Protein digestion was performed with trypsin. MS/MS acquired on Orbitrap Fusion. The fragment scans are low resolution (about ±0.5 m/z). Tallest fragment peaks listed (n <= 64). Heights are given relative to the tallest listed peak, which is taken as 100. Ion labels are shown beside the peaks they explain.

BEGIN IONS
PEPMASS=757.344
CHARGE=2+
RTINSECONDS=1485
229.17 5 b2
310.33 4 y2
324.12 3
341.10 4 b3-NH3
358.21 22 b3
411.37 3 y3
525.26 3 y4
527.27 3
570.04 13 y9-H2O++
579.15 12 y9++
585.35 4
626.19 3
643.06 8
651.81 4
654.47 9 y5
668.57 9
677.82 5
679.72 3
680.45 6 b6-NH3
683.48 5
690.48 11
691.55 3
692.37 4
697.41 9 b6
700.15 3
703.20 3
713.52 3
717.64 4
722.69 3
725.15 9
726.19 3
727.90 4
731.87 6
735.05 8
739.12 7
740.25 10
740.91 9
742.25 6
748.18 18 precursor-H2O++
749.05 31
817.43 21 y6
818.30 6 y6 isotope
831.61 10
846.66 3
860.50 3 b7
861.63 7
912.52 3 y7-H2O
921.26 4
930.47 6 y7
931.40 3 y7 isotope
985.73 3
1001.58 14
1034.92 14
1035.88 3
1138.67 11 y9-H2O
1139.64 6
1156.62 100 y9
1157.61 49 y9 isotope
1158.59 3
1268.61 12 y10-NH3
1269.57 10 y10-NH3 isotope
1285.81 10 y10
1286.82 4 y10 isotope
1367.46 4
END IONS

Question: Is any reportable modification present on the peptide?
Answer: Nope.

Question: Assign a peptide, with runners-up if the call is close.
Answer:
1. NNEPEIYENTYK	99%

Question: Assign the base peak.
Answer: Identity of m/z 1156.62: y9 - the last 9 residues (PEIYENTYK), charge 1+.

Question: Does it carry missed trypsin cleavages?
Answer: No missed cleavages.

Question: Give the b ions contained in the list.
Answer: b2, b3, b6 and b7.